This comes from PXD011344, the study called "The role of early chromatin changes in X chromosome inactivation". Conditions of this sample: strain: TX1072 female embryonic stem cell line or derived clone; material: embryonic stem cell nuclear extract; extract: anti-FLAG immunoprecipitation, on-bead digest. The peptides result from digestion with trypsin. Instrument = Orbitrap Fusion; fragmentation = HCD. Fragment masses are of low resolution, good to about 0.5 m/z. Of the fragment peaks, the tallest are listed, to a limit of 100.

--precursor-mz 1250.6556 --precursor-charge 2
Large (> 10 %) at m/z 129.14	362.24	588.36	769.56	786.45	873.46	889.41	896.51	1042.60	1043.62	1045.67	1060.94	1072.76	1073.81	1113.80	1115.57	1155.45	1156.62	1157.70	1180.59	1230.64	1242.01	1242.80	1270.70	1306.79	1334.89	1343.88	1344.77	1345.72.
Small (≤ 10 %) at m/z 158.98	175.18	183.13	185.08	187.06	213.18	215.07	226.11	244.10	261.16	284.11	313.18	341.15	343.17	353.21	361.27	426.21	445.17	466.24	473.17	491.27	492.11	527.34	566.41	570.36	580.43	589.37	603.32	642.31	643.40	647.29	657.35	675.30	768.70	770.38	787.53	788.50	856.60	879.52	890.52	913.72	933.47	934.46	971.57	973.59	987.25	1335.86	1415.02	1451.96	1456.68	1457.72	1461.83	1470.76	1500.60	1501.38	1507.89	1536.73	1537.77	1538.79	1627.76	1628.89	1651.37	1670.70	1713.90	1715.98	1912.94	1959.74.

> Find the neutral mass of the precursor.
2499.297 Da [(m/z − 1.00728) × 2].

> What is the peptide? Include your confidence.
STIEEDLKKLIDLESPTPESQK
Reliability: 99%

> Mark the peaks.
362.24 [y3], 491.27 [y4], 588.36 [y5], 786.45 [y7], 873.46 [y8], 1115.57 [y10], 1230.64 [y11], 1343.88 [y12], 1456.68 [y13], 913.72 [y16++], 675.30 [b6], 788.50 [b7], 1157.70 [b10], 1270.70 [b11], 1113.80 [b20++], 129.14 [y1-H2O], 570.36 [y5-H2O], 284.11 [b3-H2O], 657.35 [b6-H2O], 647.29 [a6], 1242.01 [parent-H2O++], 589.37 [y5 isotope], 787.53 [y7 isotope], 1344.77 [y12 isotope], 1457.72 [y13 isotope]